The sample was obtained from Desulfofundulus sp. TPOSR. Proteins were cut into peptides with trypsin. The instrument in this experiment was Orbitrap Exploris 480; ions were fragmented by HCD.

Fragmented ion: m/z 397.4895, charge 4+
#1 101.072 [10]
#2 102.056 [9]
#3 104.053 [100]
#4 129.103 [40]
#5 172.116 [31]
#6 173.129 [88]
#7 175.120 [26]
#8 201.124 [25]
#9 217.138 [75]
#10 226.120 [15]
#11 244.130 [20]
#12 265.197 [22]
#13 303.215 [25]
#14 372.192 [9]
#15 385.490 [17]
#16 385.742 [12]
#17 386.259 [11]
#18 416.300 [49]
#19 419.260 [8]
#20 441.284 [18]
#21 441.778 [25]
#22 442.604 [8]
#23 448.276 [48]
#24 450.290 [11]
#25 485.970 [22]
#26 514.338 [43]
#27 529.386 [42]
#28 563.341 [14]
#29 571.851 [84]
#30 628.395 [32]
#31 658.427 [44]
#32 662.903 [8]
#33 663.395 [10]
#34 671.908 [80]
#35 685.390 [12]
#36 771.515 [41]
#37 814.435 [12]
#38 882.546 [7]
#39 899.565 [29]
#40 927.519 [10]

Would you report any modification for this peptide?
The answer is no.

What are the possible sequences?
* MLSIDKQLEIIKR, 99%

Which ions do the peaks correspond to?
104.05: imm. M
173.13: internal-LS-CO
571.85: y9^2
671.91: y11^2
217.14: a2
416.30: y3
448.28: y11^3
658.43: y5
514.34: y8^2
529.39: y4
771.52: y6
628.40: y10^2
899.57: y7
175.12: y1
201.12: internal-LS
303.22: y2
441.78: y7-NH3^2
485.97: y12^3
265.20: y4^2
244.13: internal-DK
441.28: y7-H2O^2
563.34: y9-NH3^2
386.26: y6^2
450.29: y7^2
101.07: imm. Q
663.40: y11-NH3^2
372.19: internal-DKQ
102.06: imm. E
662.90: y11-H2O^2
419.26: y10^3
882.55: y7-NH3

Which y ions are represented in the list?
y1, y2, y3, y4, y5, y6, y7, y8, y9, y10, y11 and y12.

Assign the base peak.
m/z 104.053 is due to imm. M, that is, the immonium ion of methionine.

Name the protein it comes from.
Tyrosine--tRNA ligase (tyrS, A0A1M6F513, Desulfofundulus thermosubterraneus), residues 1 to 13.